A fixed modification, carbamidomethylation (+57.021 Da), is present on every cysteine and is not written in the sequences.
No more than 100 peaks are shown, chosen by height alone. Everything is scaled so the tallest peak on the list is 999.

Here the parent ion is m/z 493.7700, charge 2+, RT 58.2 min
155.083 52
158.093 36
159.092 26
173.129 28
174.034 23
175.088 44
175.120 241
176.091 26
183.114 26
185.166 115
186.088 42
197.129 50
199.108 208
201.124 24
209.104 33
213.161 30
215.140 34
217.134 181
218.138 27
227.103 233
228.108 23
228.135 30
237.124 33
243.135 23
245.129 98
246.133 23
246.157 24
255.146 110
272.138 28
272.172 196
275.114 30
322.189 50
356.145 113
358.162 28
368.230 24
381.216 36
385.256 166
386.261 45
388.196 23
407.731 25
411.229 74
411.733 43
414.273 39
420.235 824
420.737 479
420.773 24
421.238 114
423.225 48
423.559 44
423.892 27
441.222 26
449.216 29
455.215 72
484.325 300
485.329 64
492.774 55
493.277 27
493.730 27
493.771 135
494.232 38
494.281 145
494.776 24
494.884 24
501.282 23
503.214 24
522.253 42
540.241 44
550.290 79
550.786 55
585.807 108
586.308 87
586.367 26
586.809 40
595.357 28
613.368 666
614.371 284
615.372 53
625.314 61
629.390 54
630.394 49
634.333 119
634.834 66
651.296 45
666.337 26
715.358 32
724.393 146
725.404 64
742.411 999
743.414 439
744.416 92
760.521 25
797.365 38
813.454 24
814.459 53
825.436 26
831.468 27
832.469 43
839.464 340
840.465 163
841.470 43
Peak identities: 175.12 -> y(1) +R | 272.17 -> y(2) +P | 385.26 -> y(3) +L | 484.33 -> y(4) +V | 613.37 -> y(5) +E | 742.41 -> y(6) +E | 839.46 -> y(7) +P | 420.24 -> y(7)^2 | 245.13 -> b(2) +FP | 503.21 -> b(4) +EE | 158.09 -> y(1)-NH3 | 255.15 -> y(2)-NH3 | 368.23 -> y(3)-NH3 | 595.36 -> y(5)-H2O | 411.23 -> y(7)-H2O^2 | 217.13 -> a(2) | 493.77 -> prec^2 | 185.17 -> internal-VL-CO | 199.11 -> internal-PE-CO | 213.16 -> internal-VL | 227.10 -> internal-PE | 356.15 -> internal-PEE | 358.16 -> internal-EEV | 455.22 -> internal-PEEV | 218.14 -> a(2) iso1 | 228.11 -> internal-PE iso1 | 246.13 -> b(2) iso1 | 386.26 -> y(3) iso1 | 411.73 -> y(7)-H2O^2 iso1 | 420.74 -> y(7)^2 iso1 | 421.24 -> y(7)^2 iso2 | 485.33 -> y(4) iso1 | 614.37 -> y(5) iso1 | 615.37 -> y(5) iso2 | 743.41 -> y(6) iso1 | 744.42 -> y(6) iso2 | 840.47 -> y(7) iso1 | 841.47 -> y(7) iso2
Leading candidate: FPEEVLPR
Probability correct: 0.99
Lower-ranked matches: none
Modifications: none
Calculated mass: 985.5233 Da
Error: +2.2 ppm
Matched intensity: 73%
Cleavages seen: 7 of 7
Organism: Chlamydomonas reinhardtii
Observed mass: 985.525 Da
Cleavage: one end was not made by the enzyme

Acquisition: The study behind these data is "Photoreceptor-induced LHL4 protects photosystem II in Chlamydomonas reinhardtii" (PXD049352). The biological material was derived from Chlamydomonas reinhardtii. Proteins were subjected to digestion with trypsin. The measurements were made on Orbitrap Exploris 480.